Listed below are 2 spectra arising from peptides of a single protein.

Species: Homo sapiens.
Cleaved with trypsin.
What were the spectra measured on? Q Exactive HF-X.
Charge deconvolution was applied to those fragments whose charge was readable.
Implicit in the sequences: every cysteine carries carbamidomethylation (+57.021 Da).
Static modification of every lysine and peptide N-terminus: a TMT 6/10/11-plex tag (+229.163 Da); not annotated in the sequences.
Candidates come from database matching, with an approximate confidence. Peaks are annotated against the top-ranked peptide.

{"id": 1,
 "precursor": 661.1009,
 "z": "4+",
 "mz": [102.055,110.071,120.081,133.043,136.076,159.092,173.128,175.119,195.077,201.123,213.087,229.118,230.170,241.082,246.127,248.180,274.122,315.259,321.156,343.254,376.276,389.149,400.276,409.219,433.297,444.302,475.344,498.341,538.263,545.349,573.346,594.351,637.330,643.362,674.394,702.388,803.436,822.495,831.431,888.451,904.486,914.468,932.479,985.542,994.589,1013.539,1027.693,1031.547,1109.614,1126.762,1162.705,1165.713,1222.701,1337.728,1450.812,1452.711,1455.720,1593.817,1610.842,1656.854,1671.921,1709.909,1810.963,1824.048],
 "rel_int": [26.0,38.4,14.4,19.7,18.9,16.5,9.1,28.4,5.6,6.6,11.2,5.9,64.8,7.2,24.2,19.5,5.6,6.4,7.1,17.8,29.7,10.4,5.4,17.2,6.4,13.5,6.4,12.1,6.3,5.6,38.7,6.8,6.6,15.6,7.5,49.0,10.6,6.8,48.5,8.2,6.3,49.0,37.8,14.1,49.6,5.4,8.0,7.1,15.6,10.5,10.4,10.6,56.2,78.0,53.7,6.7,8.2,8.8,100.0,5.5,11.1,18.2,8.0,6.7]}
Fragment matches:
- imm E, 102.06
- imm C(cam), 133.04
- imm Y, 136.08
- int(TV-CO), 173.13
- y1, 175.12
- int(TV), 201.12
- int(LD), 229.12
- cleaved tag, 230.17
- int(CL-CO), 246.13
- int(CL), 274.12
- a1, 315.26
- y2-NH3, 321.16
- b1, 343.25
- int(CLD), 389.15
- y3, 409.22
- b2, 444.30
- y4, 538.26
- a3, 545.35
- b3, 573.35
- y5, 637.33
- a4, 674.39
- b4, 702.39
- a5, 803.44
- b5, 831.43
- a6, 904.49
- b6-H2O, 914.47
- b6, 932.48
- y6, 994.59
- b7-H2O, 1013.54
- b7, 1031.55
- y7, 1109.61
- y8, 1222.70
- y9, 1337.73
- y10, 1450.81
- y11-NH3, 1593.82
- y11, 1610.84
- y12, 1709.91
- y13, 1810.96
Putative peptide: LTEEETVCLDLDKVEAYR (almost certain, 99%)

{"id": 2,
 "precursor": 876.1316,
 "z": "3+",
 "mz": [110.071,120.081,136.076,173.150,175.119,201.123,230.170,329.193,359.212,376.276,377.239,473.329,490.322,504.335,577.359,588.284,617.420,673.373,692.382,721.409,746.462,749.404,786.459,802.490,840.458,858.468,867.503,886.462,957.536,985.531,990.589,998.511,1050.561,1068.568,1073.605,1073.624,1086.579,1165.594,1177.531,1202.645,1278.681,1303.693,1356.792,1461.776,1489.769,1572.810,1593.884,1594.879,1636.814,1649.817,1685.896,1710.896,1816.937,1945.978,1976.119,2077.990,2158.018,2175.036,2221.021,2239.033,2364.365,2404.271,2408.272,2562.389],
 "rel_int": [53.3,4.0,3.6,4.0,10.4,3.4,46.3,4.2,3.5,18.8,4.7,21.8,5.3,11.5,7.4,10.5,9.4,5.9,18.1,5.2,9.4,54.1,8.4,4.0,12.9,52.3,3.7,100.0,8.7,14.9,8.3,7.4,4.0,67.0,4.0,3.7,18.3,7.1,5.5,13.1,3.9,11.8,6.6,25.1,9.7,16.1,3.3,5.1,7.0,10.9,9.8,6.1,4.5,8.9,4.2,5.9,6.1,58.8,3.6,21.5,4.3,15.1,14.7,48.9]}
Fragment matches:
- cleaved tag, 230.17
- b1, 359.21
- y1, 376.28
- y2, 504.34
- b3, 588.28
- y3, 617.42
- y4, 746.46
- y6, 990.59
- y13-H2O²⁺, 1068.57
- b5, 1073.61
- y7-CH4SO, 1073.62
- b6, 1202.65
- b7, 1303.69
- a8, 1461.78
- b8, 1489.77
- b9-CH4SO, 1572.81
- b9, 1636.81
- b10-CH4SO, 1685.90
- b11-CH4SO, 1816.94
- b12-CH4SO, 1945.98
Putative peptide: ENDKQETWM[+15.9949]LMELQK (almost certain, 98%)

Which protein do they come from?
Desmoplakin (DSP, P15924).